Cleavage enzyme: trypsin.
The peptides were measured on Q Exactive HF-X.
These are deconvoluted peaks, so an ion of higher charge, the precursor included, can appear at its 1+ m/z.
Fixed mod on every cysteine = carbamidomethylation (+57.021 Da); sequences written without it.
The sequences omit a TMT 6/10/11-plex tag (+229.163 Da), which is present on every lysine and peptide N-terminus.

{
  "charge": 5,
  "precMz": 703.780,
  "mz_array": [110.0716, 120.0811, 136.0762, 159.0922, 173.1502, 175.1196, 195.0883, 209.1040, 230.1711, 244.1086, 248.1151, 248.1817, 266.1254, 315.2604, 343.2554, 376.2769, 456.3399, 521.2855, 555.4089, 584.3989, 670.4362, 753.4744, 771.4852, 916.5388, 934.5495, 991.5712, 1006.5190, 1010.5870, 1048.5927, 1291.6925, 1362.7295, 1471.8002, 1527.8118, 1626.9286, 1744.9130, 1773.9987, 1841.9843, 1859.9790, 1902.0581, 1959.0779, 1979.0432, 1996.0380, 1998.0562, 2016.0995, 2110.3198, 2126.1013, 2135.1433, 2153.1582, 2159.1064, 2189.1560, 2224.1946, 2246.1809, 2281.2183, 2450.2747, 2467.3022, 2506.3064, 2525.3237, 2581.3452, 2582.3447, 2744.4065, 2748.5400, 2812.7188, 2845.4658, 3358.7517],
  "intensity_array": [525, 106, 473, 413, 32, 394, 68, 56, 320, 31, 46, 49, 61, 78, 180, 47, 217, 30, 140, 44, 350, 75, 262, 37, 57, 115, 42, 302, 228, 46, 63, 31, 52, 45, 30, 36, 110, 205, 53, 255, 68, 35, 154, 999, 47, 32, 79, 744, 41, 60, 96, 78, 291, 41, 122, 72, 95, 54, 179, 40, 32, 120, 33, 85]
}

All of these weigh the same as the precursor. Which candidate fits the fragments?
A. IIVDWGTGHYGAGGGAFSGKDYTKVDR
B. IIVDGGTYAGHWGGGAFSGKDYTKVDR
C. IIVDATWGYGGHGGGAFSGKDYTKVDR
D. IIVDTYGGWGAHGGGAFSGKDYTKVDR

Candidate D, IIVDTYGGWGAHGGGAFSGKDYTKVDR. b and y ion matches: 12 for A, 14 for B, 14 for C and 24 for D.

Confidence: 99%
Annotation: y15 2016.0995; y16 2153.1582; H immonium 110.0716; Y immonium 136.0762; W immonium 159.0922; y1 175.1196; b4 670.4362; intact tag 230.1711; y6 1010.5870; y18 2281.2183; b5 771.4852; y14 1959.0779; b8 1048.5927; b2 456.3399; b1 343.2554; b3 555.4089; y19 2467.3022; b7 991.5712; F immonium 120.0811; y17 2224.1946; y16-H2O 2135.1433; a1 315.2604; b5-H2O 753.4744; y20-H2O 2506.3064; HG internal 195.0883; b11 1362.7295; GAH internal 266.1254; b6 934.5495; AH internal 209.1040; y21 2581.3452; y13 1902.0581; b10 1291.6925; y10 1626.9286; y19-NH3 2450.2747; y22 2744.4065; b6-H2O 916.5388; y11 1773.9987; y23 2845.4658; GW internal 244.1086